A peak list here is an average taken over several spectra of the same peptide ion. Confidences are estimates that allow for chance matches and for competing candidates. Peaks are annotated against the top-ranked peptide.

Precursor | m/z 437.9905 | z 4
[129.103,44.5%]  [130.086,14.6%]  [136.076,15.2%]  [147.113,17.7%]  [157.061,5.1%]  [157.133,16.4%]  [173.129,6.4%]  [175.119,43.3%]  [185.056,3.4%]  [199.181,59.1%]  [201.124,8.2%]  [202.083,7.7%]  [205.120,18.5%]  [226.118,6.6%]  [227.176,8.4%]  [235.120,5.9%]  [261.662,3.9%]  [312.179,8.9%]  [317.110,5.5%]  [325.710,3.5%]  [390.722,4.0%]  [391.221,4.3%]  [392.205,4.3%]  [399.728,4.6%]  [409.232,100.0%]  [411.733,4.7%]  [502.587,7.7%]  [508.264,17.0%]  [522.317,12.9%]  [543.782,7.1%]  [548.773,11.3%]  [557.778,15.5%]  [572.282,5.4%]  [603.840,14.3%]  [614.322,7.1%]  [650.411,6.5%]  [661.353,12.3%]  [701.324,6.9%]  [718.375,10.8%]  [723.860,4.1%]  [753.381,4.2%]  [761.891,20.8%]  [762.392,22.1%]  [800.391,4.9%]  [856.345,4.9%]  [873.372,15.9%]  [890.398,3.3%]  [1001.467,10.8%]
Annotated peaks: 175.119 [y1], 312.179 [y2], 409.232 [y3], 205.120 [y3 2+], 522.317 [y4], 261.662 [y4 2+], 650.411 [y5], 325.710 [y5 2+], 411.733 [y7 2+], 603.840 [y10 2+], 661.353 [y11 2+], 718.375 [y12 2+], 761.891 [y13 2+], 508.264 [y13 3+], 227.176 [b2], 614.322 [b11 2+], 391.221 [y3-H2O], 392.205 [y3-NH3], 753.381 [y13-NH3 2+], 199.181 [a2], 173.129 [internal IS-CO], 201.124 [internal IS], 202.083 [internal SN], 235.120 [internal PH], 317.110 [internal SND], 762.392 [y13 2+ isotope]
ID: LISNDLRDGDKLPHR
Confidence: confident
Formula: C74H125N25O24 | Explained intensity: 65% | Backbone bonds with an ion: 10 of 14 | Stretches of unproven order: L6-D8, G9-D10

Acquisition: The sample was obtained from Escherichia coli. Note that fragmentation was by HCD.